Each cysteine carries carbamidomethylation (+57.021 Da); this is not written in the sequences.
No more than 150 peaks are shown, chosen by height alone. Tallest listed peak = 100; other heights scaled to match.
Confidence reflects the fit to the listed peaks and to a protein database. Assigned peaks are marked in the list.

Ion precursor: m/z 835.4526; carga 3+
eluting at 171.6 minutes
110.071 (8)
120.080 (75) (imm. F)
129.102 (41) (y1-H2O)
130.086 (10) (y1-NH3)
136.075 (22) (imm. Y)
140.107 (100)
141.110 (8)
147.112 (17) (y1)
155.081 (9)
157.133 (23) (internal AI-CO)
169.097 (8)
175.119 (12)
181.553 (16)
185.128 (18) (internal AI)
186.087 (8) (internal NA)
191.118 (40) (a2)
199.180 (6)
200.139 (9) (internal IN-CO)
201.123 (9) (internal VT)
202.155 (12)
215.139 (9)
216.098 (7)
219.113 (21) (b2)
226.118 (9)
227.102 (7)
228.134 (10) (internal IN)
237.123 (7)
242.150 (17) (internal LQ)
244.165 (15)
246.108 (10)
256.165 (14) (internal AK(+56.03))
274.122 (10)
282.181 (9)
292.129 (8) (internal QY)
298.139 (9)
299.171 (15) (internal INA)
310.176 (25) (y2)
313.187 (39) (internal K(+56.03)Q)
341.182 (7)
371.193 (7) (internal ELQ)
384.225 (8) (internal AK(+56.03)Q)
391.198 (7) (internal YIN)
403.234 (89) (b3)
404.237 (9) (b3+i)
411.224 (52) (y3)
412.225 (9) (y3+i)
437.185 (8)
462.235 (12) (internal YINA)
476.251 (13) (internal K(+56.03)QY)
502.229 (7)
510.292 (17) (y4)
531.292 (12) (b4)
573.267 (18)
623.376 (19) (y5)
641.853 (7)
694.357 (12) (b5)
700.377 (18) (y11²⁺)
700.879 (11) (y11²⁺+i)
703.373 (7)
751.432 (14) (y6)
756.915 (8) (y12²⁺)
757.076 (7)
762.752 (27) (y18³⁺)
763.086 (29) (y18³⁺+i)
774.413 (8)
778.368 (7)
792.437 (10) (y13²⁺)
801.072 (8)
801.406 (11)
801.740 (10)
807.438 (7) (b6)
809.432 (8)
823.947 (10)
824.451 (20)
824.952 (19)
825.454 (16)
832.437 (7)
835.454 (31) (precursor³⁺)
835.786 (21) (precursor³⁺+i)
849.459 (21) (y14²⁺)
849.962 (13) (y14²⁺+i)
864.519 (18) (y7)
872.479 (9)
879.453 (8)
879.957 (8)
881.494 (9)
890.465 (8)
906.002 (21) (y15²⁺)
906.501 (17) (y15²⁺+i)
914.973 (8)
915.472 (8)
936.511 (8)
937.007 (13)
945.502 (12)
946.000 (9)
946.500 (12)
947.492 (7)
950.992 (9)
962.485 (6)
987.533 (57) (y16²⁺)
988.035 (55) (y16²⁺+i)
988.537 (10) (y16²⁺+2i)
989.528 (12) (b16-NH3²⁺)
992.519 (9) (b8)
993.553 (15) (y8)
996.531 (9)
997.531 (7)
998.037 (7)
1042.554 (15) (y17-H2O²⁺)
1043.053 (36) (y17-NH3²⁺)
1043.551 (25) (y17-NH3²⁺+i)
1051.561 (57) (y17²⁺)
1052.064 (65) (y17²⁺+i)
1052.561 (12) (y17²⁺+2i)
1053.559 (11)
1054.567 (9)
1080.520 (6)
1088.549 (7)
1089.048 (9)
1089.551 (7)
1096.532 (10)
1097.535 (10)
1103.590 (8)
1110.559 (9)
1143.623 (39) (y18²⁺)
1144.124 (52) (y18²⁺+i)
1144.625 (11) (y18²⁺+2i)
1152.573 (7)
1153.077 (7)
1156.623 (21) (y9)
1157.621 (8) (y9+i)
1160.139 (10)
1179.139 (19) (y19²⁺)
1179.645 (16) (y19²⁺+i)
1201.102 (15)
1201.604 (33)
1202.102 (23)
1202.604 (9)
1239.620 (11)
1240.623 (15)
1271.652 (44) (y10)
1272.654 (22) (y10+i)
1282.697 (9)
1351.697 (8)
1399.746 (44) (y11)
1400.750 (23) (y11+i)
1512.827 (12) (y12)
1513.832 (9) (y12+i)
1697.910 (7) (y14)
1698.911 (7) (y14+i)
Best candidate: FAK(+56.03)QYINAIKDYELQLVTYK
Reliability: 0.90
Runners-up: none in contention
Explained intensity: 66% | Backbone bonds with an ion: 19 of 19 | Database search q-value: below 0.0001 | Species: Homo sapiens | Precursor neutral mass: 2503.336 Da | Order taken from the database: none

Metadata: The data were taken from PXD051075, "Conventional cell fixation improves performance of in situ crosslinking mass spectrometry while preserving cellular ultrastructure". Species listed for the study: Escherichia coli and Homo sapiens. Recorded for this sample: strain: A549; material: cells; treatment: no fixation; dose: 1 mM labeling reagent; time: 30 min labeling; medium: Ham's F-12K with 10% FBS. The proteins underwent trypsin digestion. These are HCD spectra acquired on Orbitrap Eclipse.